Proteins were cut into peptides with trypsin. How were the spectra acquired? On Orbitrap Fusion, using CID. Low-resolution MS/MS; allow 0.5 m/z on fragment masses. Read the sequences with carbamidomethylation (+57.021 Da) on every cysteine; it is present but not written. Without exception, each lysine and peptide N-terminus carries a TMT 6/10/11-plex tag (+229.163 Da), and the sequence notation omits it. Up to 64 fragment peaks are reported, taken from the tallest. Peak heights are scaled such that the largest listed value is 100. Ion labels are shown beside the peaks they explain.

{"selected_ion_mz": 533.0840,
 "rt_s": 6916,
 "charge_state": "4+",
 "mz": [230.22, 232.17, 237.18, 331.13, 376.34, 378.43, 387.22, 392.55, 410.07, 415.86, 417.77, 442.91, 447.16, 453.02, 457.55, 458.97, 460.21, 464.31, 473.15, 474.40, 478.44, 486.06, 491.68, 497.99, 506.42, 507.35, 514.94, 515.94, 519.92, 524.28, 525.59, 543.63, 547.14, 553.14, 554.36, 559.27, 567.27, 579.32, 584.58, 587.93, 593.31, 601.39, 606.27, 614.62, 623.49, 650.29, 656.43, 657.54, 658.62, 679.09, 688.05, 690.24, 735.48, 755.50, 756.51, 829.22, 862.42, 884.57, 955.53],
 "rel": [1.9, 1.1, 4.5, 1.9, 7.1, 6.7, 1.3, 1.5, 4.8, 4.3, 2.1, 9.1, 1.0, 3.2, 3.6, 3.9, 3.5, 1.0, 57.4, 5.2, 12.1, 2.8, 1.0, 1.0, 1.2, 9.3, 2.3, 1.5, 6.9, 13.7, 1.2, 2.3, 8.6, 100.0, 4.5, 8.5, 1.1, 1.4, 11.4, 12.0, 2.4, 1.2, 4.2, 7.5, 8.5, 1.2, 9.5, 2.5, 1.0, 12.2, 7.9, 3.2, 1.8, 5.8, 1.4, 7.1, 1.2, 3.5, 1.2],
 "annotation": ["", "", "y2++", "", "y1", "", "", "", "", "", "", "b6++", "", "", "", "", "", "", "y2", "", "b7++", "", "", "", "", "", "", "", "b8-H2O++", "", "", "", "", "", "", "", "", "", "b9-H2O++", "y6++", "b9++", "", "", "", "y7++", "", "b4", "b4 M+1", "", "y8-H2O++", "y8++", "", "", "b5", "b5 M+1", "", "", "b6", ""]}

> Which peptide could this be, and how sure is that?
LLSLVEATENKPK
ID confidence: 99%

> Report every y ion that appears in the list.
y1, y2, y6, y7 and y8.

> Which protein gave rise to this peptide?
non-specific serine/threonine protein kinase (PAPYR_11233, A0ABQ8U487), residues 551 to 563.

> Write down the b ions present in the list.
b4, b5, b6, b7 and b9.